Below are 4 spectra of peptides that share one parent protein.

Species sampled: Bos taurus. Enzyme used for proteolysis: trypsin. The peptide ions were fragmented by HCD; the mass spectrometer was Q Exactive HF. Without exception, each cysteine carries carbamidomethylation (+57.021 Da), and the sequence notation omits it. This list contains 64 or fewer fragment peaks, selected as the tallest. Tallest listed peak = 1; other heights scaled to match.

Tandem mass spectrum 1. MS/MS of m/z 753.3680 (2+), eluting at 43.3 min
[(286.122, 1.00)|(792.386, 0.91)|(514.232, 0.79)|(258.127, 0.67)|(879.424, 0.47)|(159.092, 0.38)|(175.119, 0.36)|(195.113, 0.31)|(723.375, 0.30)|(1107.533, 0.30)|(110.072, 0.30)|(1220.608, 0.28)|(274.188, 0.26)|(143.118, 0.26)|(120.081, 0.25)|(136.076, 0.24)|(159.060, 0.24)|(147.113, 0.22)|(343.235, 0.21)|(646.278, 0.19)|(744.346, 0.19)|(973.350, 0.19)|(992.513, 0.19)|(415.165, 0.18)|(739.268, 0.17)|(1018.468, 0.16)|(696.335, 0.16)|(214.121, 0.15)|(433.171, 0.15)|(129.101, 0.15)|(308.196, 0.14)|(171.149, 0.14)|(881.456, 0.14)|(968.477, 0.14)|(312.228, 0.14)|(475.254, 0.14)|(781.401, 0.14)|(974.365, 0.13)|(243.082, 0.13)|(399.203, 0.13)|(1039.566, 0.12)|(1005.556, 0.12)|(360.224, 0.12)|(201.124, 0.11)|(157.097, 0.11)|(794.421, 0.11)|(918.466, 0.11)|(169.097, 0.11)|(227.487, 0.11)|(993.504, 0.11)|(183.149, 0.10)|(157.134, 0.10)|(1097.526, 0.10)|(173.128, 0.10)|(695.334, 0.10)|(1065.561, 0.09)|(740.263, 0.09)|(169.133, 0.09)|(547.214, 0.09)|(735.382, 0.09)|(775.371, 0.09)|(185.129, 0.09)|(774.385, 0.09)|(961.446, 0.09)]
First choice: [Delta:H(2)C(2)]-VCLDLSPGYDNVK (0.90)
Fragment assignments: 147.113: y1, 360.224: y3, 475.254: y4, 695.334: y6, 792.386: y7, 879.424: y8, 992.513: y9, 1107.533: y10, 1220.608: y11, 286.122: b2, 399.203: b3, 514.232: b4, 129.101: y1-H2O, 774.385: y7-H2O, 775.371: y7-NH3, 696.335: b6-H2O, 258.127: a2, 173.128: internal LS-CO, 201.124: internal LS, 214.121: internal NV, 433.171: internal PGYD, 547.214: internal PGYDN, 646.278: internal PGYDNV, 136.076: immonium Y

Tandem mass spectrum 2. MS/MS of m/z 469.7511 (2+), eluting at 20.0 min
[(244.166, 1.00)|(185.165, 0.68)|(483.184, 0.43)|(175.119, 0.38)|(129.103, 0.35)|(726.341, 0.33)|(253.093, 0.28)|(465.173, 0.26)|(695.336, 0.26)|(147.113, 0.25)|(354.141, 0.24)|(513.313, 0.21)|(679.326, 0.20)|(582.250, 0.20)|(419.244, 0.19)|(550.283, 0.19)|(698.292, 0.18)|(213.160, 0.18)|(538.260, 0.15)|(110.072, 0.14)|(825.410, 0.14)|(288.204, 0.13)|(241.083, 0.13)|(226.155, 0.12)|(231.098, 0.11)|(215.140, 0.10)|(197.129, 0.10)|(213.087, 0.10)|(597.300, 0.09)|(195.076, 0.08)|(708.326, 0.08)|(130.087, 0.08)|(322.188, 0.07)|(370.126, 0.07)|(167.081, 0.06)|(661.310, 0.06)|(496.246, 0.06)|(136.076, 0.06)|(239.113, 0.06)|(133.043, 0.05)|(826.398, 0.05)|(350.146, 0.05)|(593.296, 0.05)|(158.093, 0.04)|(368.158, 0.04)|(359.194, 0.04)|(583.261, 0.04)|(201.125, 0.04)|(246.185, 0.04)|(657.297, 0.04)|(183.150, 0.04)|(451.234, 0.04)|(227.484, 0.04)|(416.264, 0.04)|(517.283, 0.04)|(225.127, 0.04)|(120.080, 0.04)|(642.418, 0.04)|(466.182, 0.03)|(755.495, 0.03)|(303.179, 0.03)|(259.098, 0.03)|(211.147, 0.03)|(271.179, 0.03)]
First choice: LVETHDPK (0.99)
Fragment assignments: 147.113: y1, 244.166: y2, 359.194: y3, 496.246: y4, 597.300: y5, 726.341: y6, 825.410: y7, 213.160: b2, 695.336: b6, 129.103: y1-H2O, 130.087: y1-NH3, 226.155: y2-H2O, 708.326: y6-H2O, 185.165: a2, 350.146: internal HDP, 354.141: internal THD, 368.158: internal ETH, 483.184: internal ETHD, 110.072: immonium H

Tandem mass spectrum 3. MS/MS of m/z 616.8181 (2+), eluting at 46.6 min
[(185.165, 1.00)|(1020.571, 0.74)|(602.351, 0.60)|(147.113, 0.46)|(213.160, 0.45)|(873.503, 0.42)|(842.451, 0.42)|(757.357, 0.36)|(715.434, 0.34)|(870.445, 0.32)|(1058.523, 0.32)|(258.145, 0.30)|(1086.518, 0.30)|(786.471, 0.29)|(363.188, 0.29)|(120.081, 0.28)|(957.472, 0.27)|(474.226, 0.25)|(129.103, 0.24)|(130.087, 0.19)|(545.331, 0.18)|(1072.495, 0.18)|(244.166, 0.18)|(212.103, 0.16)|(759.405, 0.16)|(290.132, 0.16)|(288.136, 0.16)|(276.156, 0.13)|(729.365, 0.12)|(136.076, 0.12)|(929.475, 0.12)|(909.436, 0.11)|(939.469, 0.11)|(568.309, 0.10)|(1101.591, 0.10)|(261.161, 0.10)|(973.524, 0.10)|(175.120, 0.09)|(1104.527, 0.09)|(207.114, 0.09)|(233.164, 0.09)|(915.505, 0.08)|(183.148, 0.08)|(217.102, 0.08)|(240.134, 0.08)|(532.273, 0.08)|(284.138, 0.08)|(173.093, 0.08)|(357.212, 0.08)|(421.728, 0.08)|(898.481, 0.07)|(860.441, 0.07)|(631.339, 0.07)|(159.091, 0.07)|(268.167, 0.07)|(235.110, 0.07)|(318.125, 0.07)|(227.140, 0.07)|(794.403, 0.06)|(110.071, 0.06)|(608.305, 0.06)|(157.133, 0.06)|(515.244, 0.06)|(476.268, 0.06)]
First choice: MWRPWISEK (0.99)
Fragment assignments: 147.113: y1, 276.156: y2, 363.188: y3, 476.268: y4, 759.405: y6, 915.505: y7, 1101.591: y8, 318.125: b2, 474.226: b3, 757.357: b5, 870.445: b6, 957.472: b7, 1086.518: b8, 129.103: y1-H2O, 130.087: y1-NH3, 258.145: y2-H2O, 898.481: y7-NH3, 939.469: b7-H2O, 290.132: a2, 729.365: a5, 842.451: a6, 929.475: a7, 1058.523: a8, 608.305: precursor-NH3²⁺, 159.091: immonium W

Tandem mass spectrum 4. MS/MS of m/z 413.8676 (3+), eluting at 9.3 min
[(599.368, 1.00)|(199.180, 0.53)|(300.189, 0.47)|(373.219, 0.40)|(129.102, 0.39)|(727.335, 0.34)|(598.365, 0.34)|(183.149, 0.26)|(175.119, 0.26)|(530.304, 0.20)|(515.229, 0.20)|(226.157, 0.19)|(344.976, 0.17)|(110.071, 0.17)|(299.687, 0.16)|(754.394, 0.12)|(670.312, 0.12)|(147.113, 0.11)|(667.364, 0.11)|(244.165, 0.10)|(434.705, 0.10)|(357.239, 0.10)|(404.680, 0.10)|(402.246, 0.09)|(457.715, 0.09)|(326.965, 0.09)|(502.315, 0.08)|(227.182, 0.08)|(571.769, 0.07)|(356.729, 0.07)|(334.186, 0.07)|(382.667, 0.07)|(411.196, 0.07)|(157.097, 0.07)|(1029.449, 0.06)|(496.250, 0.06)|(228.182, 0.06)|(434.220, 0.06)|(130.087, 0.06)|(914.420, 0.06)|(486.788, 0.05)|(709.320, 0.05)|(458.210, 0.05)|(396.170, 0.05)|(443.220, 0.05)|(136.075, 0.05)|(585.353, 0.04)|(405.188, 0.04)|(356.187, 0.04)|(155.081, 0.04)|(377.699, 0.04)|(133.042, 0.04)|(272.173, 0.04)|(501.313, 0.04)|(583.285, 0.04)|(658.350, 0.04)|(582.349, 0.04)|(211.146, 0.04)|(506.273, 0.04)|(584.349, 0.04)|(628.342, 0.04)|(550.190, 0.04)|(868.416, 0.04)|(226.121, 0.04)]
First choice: PIDCSHQNLR (0.99)
Fragment assignments: 175.119: y1, 402.246: y3, 530.304: y4, 667.364: y5, 334.186: y5²⁺, 754.394: y6, 377.699: y6²⁺, 914.420: y7, 457.715: y7²⁺, 1029.449: y8, 515.229: y8²⁺, 571.769: y9²⁺, 211.146: b2, 183.149: a2, 110.071: immonium H, 133.042: immonium C(cam)

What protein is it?
Alpha-2-macroglobulin like 1 (A2ML1, F1MB32).

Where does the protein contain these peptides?
VCLDLSPGYDNVK (41-53), LVETHDPK (423-430), MWRPWISEK (661-669), PIDCSHQNLR (692-701).

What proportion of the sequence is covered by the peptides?
Coverage: 40 of 1458 residues, 3%.